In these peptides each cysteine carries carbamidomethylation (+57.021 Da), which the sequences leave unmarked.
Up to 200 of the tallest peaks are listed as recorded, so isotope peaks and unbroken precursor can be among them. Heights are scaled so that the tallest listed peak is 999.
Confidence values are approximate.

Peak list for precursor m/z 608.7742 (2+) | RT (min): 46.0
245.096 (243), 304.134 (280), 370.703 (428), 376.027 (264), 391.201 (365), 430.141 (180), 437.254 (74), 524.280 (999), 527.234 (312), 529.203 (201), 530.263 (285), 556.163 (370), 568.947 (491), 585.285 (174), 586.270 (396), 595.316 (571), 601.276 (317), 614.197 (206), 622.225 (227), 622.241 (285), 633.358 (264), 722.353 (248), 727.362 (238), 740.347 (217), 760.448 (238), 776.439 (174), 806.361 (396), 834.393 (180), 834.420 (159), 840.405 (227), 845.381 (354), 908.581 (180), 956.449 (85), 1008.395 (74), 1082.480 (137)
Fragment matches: y3 437.25; y4 524.28; y5 595.32; y7 840.41; b5 622.23
Candidate peptides:
1. FNDNMASYVR, very likely
PTMs: none
Chemical formula: C52H77N15O17S
Monoisotopic mass: 1215.5343 Da
Share of listed intensity explained: 21%
From protein: Outer membrane receptor proteins, mostly Fe transport (SAMN05444388_101690, A0A1M5H4G5)
Residues: 639-648
Organism: Flavobacterium johnsoniae
Order not fixed by the main ion series: F1-D3, N4-M5, Y8-R10

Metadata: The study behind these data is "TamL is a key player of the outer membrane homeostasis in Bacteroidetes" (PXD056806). Origin (species): Flavobacterium johnsoniae. Conditions of this sample: medium: CYE medium. The proteins had been digested by trypsin. Mass spectrometer used: timsTOF Pro.